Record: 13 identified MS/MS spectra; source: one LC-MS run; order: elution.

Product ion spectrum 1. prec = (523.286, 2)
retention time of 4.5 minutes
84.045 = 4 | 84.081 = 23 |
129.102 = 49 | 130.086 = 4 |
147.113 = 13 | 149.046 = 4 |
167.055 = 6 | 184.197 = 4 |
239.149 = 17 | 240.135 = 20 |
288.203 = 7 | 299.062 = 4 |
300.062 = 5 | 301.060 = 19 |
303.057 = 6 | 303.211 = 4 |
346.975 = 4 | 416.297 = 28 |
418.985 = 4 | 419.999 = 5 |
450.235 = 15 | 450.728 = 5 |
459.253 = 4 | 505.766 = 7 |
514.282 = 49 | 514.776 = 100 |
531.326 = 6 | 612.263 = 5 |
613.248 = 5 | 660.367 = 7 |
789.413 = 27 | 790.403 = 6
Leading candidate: QKEEDLRK
Reliability: 0.99
Mods: none | Theoretical neutral mass: 1044.5564 Da | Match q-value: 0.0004 | Observed mass: 1044.557 Da
Peak annotations: y1 +K at 147.113, y2 +R at 303.211, y3 +L at 416.297, y4 +D at 531.326, y5 +E at 660.367, y6 +E at 789.413, y7++ +K at 459.253, b7++ at 450.235, y1-H2O at 129.102, y1-NH3 at 130.086, b2-H2O at 239.149, b2-NH3 at 240.135, b5-H2O at 612.263, b5-NH3 at 613.248, precursor-H2O++ at 514.282, precursor-NH3++ at 514.776, E-H2O immonium at 84.045, K-NH3 immonium at 84.081

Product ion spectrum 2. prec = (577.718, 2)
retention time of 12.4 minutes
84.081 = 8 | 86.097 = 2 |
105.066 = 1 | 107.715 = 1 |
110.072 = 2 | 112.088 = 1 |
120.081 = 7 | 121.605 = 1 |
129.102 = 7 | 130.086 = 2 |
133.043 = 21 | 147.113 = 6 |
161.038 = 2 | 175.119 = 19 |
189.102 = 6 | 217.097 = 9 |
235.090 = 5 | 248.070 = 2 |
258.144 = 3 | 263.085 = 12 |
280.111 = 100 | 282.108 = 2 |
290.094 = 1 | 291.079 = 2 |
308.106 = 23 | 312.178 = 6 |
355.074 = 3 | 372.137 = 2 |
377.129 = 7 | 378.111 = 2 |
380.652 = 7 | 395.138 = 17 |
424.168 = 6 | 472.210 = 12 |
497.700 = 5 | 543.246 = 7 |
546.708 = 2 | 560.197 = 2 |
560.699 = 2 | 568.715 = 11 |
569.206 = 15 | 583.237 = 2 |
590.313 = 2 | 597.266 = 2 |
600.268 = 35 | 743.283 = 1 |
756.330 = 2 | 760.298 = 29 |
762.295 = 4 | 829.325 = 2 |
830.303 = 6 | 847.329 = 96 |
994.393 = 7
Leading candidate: C[Carbamidomethyl]FSC[Carbamidomethyl]GAC[Carbamidomethyl]HR
Reliability: 0.99
Mods: carbamidomethylation on C1, carbamidomethylation on C4 and carbamidomethylation on C7 | Theoretical neutral mass: 1153.4216 Da | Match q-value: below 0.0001 | Observed mass: 1153.421 Da
Peak annotations: y1 +R at 175.119, y2 +H at 312.178, y3 +C[Carbamidomethyl] at 472.210, y4 +A at 543.246, y5 +G at 600.268, y6 +C[Carbamidomethyl] at 760.298, y6++ at 380.652, y7 +S at 847.329, y7++ at 424.168, y8 +F at 994.393, y8++ at 497.700, b2 +C[Carbamidomethyl]F at 308.106, b3 +S at 395.138, y5-NH3 at 583.237, y6-NH3++ at 372.137, y7-H2O at 829.325, y7-NH3 at 830.303, b2-H2O at 290.094, b3-H2O at 377.129, a1 at 133.043, a2 at 280.111, precursor-H2O++ at 568.715, precursor-NH3++ at 569.206, int(SC[Carbamidomethyl]) at 248.070, H immonium at 110.072, R-NH3 immonium at 112.088, F immonium at 120.081

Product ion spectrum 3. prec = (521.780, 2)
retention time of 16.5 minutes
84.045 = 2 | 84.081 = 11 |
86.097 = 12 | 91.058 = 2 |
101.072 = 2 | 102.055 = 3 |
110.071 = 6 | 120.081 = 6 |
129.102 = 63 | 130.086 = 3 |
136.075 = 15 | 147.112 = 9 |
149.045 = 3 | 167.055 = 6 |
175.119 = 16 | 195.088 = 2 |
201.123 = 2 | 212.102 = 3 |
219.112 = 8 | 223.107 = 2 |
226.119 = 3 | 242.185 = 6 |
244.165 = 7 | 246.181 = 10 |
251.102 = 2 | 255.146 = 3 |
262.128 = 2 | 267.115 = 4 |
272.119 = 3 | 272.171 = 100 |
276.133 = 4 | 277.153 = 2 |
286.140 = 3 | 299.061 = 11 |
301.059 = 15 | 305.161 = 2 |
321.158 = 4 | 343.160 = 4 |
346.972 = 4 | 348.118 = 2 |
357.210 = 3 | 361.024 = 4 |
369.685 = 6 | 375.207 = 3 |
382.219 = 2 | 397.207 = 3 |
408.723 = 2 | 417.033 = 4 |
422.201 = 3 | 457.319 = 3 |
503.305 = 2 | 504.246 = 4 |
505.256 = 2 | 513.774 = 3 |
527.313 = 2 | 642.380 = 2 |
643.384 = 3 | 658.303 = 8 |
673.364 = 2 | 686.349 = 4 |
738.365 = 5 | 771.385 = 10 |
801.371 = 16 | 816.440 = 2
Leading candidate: IKDAVEDPR
Reliability: 0.99
Mods: none | Theoretical neutral mass: 1041.5455 Da | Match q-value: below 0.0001 | Taxon: Nasonia vitripennis | Observed mass: 1041.545 Da
Peak annotations: y1 +R at 175.119, y2 +P at 272.171, y6 at 686.349, y7 +D at 801.371, b2 +IK at 242.185, b3 +D at 357.210, b5 +AV at 527.313, b7 +ED at 771.385, y2-NH3 at 255.146, int(DAV) at 286.140, E-H2O immonium at 84.045, K-NH3 immonium at 84.081, L/I immonium at 86.097, E immonium at 102.055

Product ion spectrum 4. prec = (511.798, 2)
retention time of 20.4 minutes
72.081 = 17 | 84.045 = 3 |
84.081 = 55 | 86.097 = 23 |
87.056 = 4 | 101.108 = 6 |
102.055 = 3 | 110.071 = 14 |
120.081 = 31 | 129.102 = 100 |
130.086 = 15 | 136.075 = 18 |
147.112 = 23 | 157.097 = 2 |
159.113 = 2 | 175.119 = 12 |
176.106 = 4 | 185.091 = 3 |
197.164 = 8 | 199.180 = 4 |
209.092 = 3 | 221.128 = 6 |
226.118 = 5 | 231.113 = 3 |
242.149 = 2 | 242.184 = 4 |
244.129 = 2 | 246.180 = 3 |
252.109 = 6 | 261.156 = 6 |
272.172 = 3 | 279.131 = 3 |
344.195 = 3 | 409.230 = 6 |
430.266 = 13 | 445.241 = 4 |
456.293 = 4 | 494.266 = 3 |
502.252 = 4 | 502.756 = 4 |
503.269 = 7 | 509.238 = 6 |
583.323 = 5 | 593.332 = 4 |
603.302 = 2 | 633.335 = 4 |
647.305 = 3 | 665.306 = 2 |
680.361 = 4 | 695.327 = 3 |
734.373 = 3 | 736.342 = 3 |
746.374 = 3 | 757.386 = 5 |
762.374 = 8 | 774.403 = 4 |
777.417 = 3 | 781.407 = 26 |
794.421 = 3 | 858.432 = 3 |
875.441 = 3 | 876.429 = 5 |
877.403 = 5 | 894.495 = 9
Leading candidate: KITSYPSVK
Reliability: 0.99
Mods: none | Theoretical neutral mass: 1021.5808 Da | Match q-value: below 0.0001 | Taxon: Nasonia vitripennis | Observed mass: 1021.581 Da
Peak annotations: y1 +K at 147.112, y2 +V at 246.180, y6 at 680.361, y7 +T at 781.407, y8 +I at 894.495, b2 +KI at 242.184, b4 +TS at 430.266, b5 +Y at 593.332, b7 +PS at 777.417, y1-H2O at 129.102, y1-NH3 at 130.086, a1 at 101.108, V immonium at 72.081, K-NH3 immonium at 84.081, L/I immonium at 86.097, Y immonium at 136.075

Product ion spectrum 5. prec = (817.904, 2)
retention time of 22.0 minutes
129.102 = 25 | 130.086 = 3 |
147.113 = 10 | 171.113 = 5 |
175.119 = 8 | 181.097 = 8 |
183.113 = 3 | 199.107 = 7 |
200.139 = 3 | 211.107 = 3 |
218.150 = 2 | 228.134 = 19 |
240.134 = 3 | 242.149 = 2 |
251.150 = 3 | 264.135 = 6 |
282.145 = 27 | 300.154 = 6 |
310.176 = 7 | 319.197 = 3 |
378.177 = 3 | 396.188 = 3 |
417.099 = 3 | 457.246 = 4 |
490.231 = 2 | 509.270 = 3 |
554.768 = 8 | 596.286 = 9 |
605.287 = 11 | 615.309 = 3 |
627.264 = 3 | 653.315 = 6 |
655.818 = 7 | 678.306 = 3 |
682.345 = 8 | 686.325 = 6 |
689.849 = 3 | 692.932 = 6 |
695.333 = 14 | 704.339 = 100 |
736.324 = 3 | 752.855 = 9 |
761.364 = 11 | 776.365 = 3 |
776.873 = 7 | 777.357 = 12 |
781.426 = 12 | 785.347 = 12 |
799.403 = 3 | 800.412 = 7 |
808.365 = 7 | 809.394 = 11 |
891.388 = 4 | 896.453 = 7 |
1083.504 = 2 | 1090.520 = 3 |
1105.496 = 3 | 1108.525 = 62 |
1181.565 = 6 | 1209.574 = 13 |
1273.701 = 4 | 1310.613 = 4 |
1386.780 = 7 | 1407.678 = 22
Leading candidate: INPTTPDDKGNYTAK
Reliability: 0.99
Mods: none | Theoretical neutral mass: 1633.7948 Da | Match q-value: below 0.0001 | Observed mass: 1633.793 Da
Peak annotations: y1 +K at 147.113, y2 +A at 218.150, y3 +T at 319.197, y7 at 781.426, y8 +D at 896.453, y10 +PD at 1108.525, y10++ at 554.768, y11 +T at 1209.574, y11++ at 605.287, y12 +T at 1310.613, y12++ at 655.818, y13 +P at 1407.678, y13++ at 704.339, y14++ +N at 761.364, b2 +IN at 228.134, y1-H2O at 129.102, y1-NH3 at 130.086, y10-H2O at 1090.520, y11-H2O++ at 596.286, y13-H2O++ at 695.333, y14-NH3++ at 752.855, b2-NH3 at 211.107, b5-H2O at 509.270, a2 at 200.139, precursor-NH3++ at 809.394, int(PT-CO) at 171.113, int(PT-H2O) at 181.097, int(PT) at 199.107, int(PTT-H2O) at 282.145, int(PTT) at 300.154, int(PTTPDD) at 627.264

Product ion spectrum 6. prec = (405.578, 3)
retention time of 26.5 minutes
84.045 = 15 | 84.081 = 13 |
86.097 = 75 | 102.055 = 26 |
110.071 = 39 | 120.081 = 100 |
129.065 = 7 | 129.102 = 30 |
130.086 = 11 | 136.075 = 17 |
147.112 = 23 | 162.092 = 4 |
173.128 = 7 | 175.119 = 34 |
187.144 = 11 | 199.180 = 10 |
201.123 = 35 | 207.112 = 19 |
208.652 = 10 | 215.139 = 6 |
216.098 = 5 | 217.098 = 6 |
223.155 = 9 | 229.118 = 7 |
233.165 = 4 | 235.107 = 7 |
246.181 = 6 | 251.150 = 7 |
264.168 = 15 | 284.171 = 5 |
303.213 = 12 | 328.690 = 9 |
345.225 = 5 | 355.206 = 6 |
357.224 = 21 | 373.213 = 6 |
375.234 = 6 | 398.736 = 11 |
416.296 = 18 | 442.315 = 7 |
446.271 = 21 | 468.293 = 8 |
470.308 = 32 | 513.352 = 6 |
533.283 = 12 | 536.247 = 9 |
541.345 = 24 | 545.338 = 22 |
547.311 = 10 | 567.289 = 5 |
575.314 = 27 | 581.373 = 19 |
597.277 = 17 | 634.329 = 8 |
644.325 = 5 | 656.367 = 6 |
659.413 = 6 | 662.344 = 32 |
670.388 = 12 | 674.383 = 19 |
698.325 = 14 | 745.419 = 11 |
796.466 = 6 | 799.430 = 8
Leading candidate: RVTLAEELKR
Reliability: 0.99
Mods: none | Theoretical neutral mass: 1213.7143 Da | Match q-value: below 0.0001 | Observed mass: 1213.712 Da
Peak annotations: y1 +R at 175.119, y2 +K at 303.213, y3 +L at 416.296, y3++ at 208.652, y4 +E at 545.338, y5 +E at 674.383, y6 +A at 745.419, y6++ at 373.213, b3 +RVT at 357.224, b4 +L at 470.308, b5 +A at 541.345, b6 +E at 670.388, b7 +E at 799.430, y4-H2O++ at 264.168, y5-H2O at 656.367, y5-H2O++ at 328.690, b2-NH3++ at 120.081, a4 at 442.315, a5 at 513.352, int(VT-CO) at 173.128, int(TL-CO) at 187.144, int(VT) at 201.123, int(TL) at 215.139, E-H2O immonium at 84.045, K-NH3 immonium at 84.081, L/I immonium at 86.097, E immonium at 102.055

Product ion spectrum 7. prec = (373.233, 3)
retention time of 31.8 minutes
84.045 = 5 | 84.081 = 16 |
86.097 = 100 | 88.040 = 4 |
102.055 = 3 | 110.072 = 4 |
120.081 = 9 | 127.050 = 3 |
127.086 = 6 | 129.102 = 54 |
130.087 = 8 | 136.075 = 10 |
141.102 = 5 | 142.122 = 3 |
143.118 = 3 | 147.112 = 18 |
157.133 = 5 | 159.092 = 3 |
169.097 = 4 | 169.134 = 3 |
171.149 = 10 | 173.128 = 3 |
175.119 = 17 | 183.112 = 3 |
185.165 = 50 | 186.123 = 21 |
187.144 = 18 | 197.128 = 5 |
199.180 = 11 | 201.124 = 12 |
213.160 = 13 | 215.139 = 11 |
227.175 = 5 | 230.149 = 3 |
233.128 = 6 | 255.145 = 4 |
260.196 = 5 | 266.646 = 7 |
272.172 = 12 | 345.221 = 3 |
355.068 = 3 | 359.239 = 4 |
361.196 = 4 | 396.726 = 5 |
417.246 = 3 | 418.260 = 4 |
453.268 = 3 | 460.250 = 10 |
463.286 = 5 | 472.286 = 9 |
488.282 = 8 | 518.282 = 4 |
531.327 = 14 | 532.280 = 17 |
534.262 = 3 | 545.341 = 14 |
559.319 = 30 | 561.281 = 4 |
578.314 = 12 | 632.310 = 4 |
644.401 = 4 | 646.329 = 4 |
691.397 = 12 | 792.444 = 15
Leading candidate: VILTIDSTKK
Reliability: 0.99
Mods: none | Theoretical neutral mass: 1116.6754 Da | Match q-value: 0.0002 | Taxon: Nasonia vitripennis | Observed mass: 1116.677 Da
Peak annotations: y1 +K at 147.112, y4 +STK at 463.286, y5 +D at 578.314, y6 +I at 691.397, y7 +T at 792.444, y7++ at 396.726, y8++ +L at 453.268, b2 +VI at 213.160, y1-H2O at 129.102, y1-NH3 at 130.087, y5-NH3 at 561.281, a2 at 185.165, K-NH3 immonium at 84.081, L/I immonium at 86.097, D immonium at 88.040

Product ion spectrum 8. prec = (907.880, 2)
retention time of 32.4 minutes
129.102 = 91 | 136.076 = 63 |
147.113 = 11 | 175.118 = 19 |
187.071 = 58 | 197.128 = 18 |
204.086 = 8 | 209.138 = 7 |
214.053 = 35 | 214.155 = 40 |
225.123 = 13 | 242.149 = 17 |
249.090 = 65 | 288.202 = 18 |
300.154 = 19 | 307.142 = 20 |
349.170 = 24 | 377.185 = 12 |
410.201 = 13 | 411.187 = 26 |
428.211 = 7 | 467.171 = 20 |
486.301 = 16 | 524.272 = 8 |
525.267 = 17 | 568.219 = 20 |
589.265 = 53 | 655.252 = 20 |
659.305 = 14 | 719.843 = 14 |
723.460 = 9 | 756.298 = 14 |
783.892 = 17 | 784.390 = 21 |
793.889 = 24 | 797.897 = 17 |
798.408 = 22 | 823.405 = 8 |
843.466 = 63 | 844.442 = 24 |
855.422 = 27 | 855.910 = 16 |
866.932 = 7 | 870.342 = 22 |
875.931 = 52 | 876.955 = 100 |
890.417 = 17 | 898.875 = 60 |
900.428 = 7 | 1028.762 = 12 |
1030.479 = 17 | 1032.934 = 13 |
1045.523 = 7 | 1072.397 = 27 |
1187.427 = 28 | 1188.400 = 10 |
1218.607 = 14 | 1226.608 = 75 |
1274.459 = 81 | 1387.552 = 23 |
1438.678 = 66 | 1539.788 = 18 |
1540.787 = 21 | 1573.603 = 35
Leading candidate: QLGELSDSDNTSTC[Carbamidomethyl]C[Carbamidomethyl]K
Reliability: 0.99
Mods: carbamidomethylation on C14 and carbamidomethylation on C15 | Theoretical neutral mass: 1813.7458 Da | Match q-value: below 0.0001 | Taxon: Nasonia vitripennis | Observed mass: 1813.745 Da
Peak annotations: y1 +K at 147.113, y2 +C[Carbamidomethyl] at 307.142, y3 +C[Carbamidomethyl] at 467.171, y4 +T at 568.219, y5 +S at 655.252, y6 +T at 756.298, y7 +N at 870.342, y9 +SD at 1072.397, y10 +D at 1187.427, y11 +S at 1274.459, y12 +L at 1387.552, y14 +GE at 1573.603, b2 +QL at 242.149, b4 +GE at 428.211, y1-H2O at 129.102, b2-NH3 at 225.123, b4-H2O at 410.201, b4-NH3 at 411.187, b5-NH3 at 524.272, a2 at 214.155, precursor-H2O++ at 898.875, int(LGE) at 300.154

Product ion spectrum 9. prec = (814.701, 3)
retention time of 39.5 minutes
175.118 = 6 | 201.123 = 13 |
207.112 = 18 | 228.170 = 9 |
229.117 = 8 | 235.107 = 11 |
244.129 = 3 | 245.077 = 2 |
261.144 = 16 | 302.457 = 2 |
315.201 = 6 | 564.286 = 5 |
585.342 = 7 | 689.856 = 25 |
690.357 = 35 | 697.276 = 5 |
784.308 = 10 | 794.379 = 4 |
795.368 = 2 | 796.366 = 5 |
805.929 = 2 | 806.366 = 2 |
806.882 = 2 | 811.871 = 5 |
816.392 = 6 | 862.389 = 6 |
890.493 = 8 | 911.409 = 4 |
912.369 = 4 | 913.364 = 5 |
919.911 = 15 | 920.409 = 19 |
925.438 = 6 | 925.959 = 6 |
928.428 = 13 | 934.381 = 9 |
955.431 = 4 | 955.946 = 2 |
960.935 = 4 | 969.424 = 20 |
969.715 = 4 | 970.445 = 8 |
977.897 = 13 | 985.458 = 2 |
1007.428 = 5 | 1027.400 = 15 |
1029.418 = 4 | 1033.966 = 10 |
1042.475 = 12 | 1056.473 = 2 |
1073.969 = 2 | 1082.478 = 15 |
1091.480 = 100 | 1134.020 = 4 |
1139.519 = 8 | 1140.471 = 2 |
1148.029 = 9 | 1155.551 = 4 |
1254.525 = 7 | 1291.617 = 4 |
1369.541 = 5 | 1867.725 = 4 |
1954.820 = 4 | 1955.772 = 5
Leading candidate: VKSPSGGAEDGGINESHTDVEDIE
Reliability: 0.99
Mods: none | Theoretical neutral mass: 2441.0830 Da | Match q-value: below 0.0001 | Taxon: Nasonia vitripennis | Observed mass: 2441.081 Da
Peak annotations: y2 +IE at 261.144, b2 +VK at 228.170, b3 +S at 315.201, b10 at 928.428, b11 +G at 985.458, b12 +G at 1042.475, b13 +I at 1155.551, b17++ at 811.871, b18++ +T at 862.389, b19++ +D at 919.911, b21++ +VE at 1033.966, b22++ +D at 1091.480, b23++ +I at 1148.029, b10-NH3 at 911.409, b20-NH3++ at 960.935, b22-H2O++ at 1082.478, b23-NH3++ at 1139.519, int(VE-CO) at 201.123, int(VE) at 229.117, int(ED) at 245.077, b19++ M+1 at 920.409

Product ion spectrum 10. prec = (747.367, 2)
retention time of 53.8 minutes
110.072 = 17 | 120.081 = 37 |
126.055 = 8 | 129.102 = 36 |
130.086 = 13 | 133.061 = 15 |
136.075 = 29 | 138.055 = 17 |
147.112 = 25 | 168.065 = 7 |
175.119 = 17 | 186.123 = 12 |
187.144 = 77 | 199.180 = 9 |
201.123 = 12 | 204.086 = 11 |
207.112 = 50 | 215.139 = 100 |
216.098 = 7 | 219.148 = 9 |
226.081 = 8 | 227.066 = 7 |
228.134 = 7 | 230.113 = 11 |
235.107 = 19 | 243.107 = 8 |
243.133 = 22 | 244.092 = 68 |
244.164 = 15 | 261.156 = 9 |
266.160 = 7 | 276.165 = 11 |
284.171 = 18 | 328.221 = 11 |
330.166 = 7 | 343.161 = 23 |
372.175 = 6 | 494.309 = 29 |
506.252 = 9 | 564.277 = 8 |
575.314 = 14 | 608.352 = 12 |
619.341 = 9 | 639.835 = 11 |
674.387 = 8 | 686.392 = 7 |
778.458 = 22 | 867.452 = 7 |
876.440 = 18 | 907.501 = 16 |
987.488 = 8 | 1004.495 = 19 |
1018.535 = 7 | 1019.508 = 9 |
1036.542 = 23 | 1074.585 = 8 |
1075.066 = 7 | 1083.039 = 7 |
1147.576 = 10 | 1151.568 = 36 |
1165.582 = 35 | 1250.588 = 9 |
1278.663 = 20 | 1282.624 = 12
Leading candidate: DQVFQQELTETR
Reliability: 0.99
Mods: none | Theoretical neutral mass: 1492.7158 Da | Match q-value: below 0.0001 | Taxon: Nasonia vitripennis | Observed mass: 1492.719 Da
Peak annotations: y1 +R at 175.119, y2 +T at 276.165, y4 +TE at 506.252, y5 +L at 619.341, y7 +QE at 876.440, y8 +Q at 1004.495, y9 +F at 1151.568, b2 +DQ at 244.092, b3 +V at 343.161, b2-H2O at 226.081, b2-NH3 at 227.066, a2 at 216.098, F immonium at 120.081
Probable co-eluting peptide: TLIEEEGLNPLHK (2+, m/z 746.90): y1 at 147.112, b2 at 215.139, y2 at 284.171, b3 at 328.221, y4 at 494.309, y5 at 608.352, y7 at 778.458, y8 at 907.501, y9 at 1036.542, y10 at 1165.582, y11 at 1278.663

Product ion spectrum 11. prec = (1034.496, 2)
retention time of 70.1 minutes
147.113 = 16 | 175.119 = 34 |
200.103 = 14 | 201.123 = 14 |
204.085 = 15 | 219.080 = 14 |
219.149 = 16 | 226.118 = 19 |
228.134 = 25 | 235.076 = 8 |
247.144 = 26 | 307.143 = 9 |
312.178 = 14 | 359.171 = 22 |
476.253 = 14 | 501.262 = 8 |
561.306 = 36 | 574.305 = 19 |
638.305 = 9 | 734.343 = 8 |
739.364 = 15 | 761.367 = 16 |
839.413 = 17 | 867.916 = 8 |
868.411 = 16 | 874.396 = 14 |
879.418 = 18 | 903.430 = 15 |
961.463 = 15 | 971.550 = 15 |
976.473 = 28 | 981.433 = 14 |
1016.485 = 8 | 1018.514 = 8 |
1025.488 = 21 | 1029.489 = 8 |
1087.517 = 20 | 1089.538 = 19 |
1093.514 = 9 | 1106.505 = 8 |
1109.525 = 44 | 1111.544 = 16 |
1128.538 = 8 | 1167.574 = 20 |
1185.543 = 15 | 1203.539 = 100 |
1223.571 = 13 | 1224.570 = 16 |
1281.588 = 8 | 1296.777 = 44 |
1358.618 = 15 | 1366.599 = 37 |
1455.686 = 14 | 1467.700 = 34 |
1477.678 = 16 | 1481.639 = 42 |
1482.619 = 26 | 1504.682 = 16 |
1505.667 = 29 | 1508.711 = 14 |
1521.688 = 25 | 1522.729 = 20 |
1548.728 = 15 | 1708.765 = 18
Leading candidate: FVINLDYPSNSEDYVHR
Reliability: 0.99
Mods: none | Theoretical neutral mass: 2066.9698 Da | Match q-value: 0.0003 | Taxon: Nasonia vitripennis | Observed mass: 2066.977 Da
Peak annotations: y1 +R at 175.119, y2 +H at 312.178, y4 +YV at 574.305, y9 at 1106.505, y10 +P at 1203.539, y11 +Y at 1366.599, y12 +D at 1481.639, y14 +NL at 1708.765, b2 +FV at 247.144, y10-H2O at 1185.543, a2 at 219.149, precursor-H2O++ at 1025.488

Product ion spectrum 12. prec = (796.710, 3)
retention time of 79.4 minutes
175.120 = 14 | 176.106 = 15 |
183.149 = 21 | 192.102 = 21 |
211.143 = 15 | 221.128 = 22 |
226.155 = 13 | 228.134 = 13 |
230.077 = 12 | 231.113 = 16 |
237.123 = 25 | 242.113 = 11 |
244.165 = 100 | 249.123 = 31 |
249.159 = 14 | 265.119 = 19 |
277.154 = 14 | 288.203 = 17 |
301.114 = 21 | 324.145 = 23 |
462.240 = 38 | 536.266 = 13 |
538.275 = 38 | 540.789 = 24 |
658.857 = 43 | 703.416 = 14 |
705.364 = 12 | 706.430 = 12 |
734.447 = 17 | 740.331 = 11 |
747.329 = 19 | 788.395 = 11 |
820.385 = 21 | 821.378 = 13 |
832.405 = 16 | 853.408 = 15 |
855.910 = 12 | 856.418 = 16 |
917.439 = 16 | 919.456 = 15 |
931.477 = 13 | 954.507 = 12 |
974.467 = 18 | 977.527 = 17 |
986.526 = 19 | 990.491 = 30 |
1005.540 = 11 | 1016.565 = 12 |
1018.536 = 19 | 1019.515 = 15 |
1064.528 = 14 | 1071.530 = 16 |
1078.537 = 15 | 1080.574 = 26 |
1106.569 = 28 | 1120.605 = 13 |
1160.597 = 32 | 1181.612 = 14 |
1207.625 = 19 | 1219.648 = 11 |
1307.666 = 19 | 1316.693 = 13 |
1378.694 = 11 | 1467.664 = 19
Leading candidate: YTNDAIATC[Carbamidomethyl]AFGIAVDSMKDPK
Reliability: 0.90
Mods: carbamidomethylation on C9 | Theoretical neutral mass: 2387.1137 Da | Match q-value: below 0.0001 | Taxon: Nasonia vitripennis | Observed mass: 2387.108 Da
Peak annotations: y2 +PK at 244.165, y6 at 705.364, y7 +D at 820.385, y8 +V at 919.456, y9 +A at 990.491, y11 +GI at 1160.597, y12 +F at 1307.666, y13 +A at 1378.694, y16++ +ATC[Carbamidomethyl] at 855.910, b2 +YT at 265.119, y2-H2O at 226.155, a2 at 237.123, int(NDA) at 301.114, y16++ M+1 at 856.418

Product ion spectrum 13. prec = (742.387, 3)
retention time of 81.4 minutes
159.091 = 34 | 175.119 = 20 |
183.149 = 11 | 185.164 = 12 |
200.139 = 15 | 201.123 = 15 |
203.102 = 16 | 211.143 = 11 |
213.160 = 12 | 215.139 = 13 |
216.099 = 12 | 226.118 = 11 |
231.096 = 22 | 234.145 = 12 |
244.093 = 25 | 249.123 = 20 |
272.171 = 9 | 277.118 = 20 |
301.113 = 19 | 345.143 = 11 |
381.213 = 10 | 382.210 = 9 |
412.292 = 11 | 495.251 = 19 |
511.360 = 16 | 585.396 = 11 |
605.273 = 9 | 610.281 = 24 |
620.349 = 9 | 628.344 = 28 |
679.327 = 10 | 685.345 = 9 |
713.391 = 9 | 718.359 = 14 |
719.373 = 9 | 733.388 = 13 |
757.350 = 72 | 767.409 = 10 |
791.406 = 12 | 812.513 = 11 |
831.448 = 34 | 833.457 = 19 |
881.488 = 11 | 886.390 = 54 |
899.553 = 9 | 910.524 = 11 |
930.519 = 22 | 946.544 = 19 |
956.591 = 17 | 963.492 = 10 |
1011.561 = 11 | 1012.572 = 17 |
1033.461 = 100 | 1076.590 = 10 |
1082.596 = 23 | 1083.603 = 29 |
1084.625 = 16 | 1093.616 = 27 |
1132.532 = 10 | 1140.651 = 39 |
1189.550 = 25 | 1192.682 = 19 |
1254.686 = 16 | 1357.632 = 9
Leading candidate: AKVIVWNGPAGVFEFDNFSK
Reliability: 0.99
Mods: none | Theoretical neutral mass: 2224.1317 Da | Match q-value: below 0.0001 | Taxon: Nasonia vitripennis | Observed mass: 2224.139 Da
Peak annotations: y2 +SK at 234.145, y3 +F at 381.213, y4 +N at 495.251, y5 +D at 610.281, y6 +F at 757.350, y7 +E at 886.390, y8 +F at 1033.461, y9 +V at 1132.532, y10 +G at 1189.550, y12 +PA at 1357.632, y12++ at 679.327, b2 +AK at 200.139, b4 +VI at 412.292, b5 +V at 511.360, b11 at 1093.616, b12 +V at 1192.682, b11-NH3 at 1076.590, int(GPA) at 226.118, W immonium at 159.091

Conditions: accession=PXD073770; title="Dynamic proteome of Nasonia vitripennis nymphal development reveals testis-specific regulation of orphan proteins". The sample analysed here came from Nasonia vitripennis. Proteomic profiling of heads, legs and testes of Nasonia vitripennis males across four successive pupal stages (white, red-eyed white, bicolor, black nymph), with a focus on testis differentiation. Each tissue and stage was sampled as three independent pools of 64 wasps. Peptides were produced with trypsin as the protease. Spectra from Q Exactive HF.